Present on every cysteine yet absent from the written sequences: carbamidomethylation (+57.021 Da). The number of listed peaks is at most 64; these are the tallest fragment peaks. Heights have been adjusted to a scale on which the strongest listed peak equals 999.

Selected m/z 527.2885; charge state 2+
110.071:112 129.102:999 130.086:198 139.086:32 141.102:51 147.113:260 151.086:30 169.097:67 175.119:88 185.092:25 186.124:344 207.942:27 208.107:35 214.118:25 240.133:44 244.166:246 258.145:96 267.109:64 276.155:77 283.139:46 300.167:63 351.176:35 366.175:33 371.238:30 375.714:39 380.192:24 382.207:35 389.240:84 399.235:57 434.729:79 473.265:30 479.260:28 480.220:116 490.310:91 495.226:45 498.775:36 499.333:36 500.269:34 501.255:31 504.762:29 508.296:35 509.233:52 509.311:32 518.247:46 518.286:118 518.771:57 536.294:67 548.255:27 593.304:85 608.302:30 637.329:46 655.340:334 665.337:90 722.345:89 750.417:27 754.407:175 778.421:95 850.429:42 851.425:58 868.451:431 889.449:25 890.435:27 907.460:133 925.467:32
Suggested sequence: GKNVHELEK, probability 99%
Theoretical neutral mass: 1052.5615 Da
Mass error: +0.9 ppm
Explained intensity: 79%
Cleavages seen: 8 of 8
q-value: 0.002
Stretches of unproven order: none
Identified fragments: immonium H (110.071); y1-H2O (129.102); y1-NH3 (130.086); y1 (147.113); b2-NH3 (169.097); b2 (186.124); internal NV (214.118); y2-H2O (258.145); internal HE (267.109); y2 (276.155); b3-NH3 (283.139); b3 (300.167); internal NVH (351.176); internal VHE (366.175); a4 (371.238); internal HEL (380.192); b4-NH3 (382.207); y3 (389.240); b4 (399.235); y7(2+) (434.729); internal VHEL (479.260); internal NVHE (480.220); y8(2+) (498.775); y4-H2O (500.269); y4-NH3 (501.255); a5 (508.296); internal HELE (509.233); y4 (518.286); precursor-NH3(2+) (518.771); b5 (536.294); y5-H2O (637.329); y5 (655.340); b6 (665.337); y6 (754.407); b7 (778.421); y7-NH3 (851.425); y7 (868.451); b8-H2O (889.449); b8-NH3 (890.435); b8 (907.460)

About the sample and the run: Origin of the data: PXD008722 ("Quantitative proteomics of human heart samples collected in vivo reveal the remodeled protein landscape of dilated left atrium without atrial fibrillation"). Material from Homo sapiens was analysed. Recorded for this sample: material: right atrium biopsy; clinical group: mitral valve regurgitation; fraction: 6. Peptides were generated by digestion with trypsin. Run on Q Exactive, fragmented with HCD.